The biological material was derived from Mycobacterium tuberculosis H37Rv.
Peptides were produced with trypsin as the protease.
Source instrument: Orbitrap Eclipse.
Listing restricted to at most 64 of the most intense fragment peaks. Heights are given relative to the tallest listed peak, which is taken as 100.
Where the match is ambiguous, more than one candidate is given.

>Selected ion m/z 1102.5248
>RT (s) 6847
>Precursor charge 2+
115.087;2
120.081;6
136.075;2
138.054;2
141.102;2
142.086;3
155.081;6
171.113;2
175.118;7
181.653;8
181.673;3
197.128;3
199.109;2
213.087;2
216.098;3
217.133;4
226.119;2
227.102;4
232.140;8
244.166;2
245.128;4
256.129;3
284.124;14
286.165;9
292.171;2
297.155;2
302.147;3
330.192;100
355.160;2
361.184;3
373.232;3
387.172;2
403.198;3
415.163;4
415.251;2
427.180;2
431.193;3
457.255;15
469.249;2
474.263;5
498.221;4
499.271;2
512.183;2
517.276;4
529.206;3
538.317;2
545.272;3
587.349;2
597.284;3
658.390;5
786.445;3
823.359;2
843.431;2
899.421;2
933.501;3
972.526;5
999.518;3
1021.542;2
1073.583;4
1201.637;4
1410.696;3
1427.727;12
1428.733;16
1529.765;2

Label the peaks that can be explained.
y1 175.118
y2 232.140
y3 361.184
y4 474.263
y5 587.349
y6 658.390
y7 786.445
y8 972.526
y9 1073.583
y10 1201.637
y12 1427.727
b2 245.128
b3 302.147
b4 431.193
y12-NH3 1410.696
a2 217.133
a4 403.198
internal PGE 284.124
internal PEQ 355.160
internal PGEM 415.163
internal PGEMN 529.206
imm(F) 120.081
y12 iso1 1428.733

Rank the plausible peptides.
FPGEMNTPEQTWQALLEGR, 0.99

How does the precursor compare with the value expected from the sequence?
The error is -0.8 ppm, given a calculated m/z of 1102.5257.

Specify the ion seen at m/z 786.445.
m/z 786.445 corresponds to y7, i.e. the last 7 residues (QALLEGR), charge 1+.

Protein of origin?
Polyketide synthase Pks13 (pks13, I6X8D2), residues 128 to 146.